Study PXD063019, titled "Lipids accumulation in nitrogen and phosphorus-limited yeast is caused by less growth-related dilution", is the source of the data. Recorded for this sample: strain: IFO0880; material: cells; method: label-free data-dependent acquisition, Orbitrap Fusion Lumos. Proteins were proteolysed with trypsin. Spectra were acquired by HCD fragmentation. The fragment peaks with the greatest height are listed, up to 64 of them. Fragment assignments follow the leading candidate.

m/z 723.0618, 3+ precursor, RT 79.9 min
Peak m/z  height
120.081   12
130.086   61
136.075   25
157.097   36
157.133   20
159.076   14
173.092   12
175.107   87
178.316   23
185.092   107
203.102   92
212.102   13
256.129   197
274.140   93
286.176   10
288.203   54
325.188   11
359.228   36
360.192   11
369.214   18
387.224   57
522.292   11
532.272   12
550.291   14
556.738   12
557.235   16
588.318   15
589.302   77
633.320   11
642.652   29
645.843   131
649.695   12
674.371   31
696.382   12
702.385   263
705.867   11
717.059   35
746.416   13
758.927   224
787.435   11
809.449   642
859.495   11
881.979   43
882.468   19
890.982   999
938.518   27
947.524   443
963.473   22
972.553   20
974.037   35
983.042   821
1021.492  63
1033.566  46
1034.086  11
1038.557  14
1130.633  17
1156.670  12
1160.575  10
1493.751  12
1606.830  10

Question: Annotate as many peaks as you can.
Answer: 288.20 -> y2 | 1021.49 -> y8 | 589.30 -> y9++ | 645.84 -> y10++ | 702.39 -> y11++ | 758.93 -> y12++ | 809.45 -> y13++ | 890.98 -> y14++ | 947.52 -> y15++ | 983.04 -> y16++ | 1033.57 -> y17++ | 203.10 -> b2 | 274.14 -> b3 | 387.22 -> b4 | 550.29 -> b5 | 1160.58 -> y9-NH3 | 881.98 -> y14-H2O++ | 882.47 -> y14-NH3++ | 938.52 -> y15-H2O++ | 974.04 -> y16-H2O++ | 185.09 -> b2-H2O | 256.13 -> b3-H2O | 369.21 -> b4-H2O | 532.27 -> b5-H2O | 633.32 -> b6-H2O | 859.50 -> b8-H2O | 175.11 -> a2 | 359.23 -> a4 | 522.29 -> a5 | 717.06 -> parent-H2O+++ | 173.09 -> internal TA | 286.18 -> internal TAL | 136.08 -> immonium Y

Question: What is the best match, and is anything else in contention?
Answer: TTALYTLLIRPDQTYEIR [very high, 99%]

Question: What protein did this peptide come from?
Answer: Calnexin (RHTO0S_03e09692g, A0A061ALR8, Rhodotorula toruloides), residues 195 to 212; number of other genes with the same peptide: 1.

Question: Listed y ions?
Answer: y2, y8, y9, y10, y11, y12, y13, y14, y15, y16 and y17.

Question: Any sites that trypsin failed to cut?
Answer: Zero.